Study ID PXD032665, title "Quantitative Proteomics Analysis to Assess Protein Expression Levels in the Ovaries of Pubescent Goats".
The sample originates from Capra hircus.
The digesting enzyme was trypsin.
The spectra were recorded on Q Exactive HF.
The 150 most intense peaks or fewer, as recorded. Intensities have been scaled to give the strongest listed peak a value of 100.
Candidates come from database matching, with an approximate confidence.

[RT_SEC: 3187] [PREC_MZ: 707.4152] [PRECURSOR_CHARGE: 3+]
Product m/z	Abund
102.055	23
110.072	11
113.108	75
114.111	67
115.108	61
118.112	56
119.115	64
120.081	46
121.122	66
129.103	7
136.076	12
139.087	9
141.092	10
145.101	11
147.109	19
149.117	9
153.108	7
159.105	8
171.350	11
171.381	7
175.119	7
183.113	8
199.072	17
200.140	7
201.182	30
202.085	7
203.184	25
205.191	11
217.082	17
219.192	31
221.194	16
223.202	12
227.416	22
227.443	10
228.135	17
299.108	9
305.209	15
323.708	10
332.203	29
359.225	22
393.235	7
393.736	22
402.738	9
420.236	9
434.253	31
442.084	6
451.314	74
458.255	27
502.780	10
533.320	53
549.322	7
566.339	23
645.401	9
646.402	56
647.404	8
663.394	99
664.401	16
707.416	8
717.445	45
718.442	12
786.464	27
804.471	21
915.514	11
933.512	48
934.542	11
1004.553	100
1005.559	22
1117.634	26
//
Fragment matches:
451.314: y1
566.339: y2
663.394: y3
332.203: y3^2+
434.253: b1
533.320: b2
646.402: b3
717.445: b4
804.471: b5
933.512: b6
1004.553: b7
1117.634: b8
549.322: y2-NH3
786.464: b5-H2O
915.514: b6-H2O
707.416: precursor^3+
199.072: int SE-H2O
200.140: int LN-CO
217.082: int SE
228.135: int LN
102.055: imm. E
305.209: cleaved tag
113.108: reporter ion
114.111: reporter ion
115.108: reporter ion
118.112: reporter ion
119.115: reporter ion
121.122: reporter ion
647.404: b3 isotope
664.401: y3 isotope
718.442: b4 isotope
1005.559: b7 isotope
Call: [+304.2054]-EVLASEAILNIPDK[+304.2054]
Certainty: 99%
Monoisotopic mass: 2119.2350 Da; Error: -5.3 ppm; Share of listed intensity explained: 71%; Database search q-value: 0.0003; Order not fixed by the main ion series: L9-I11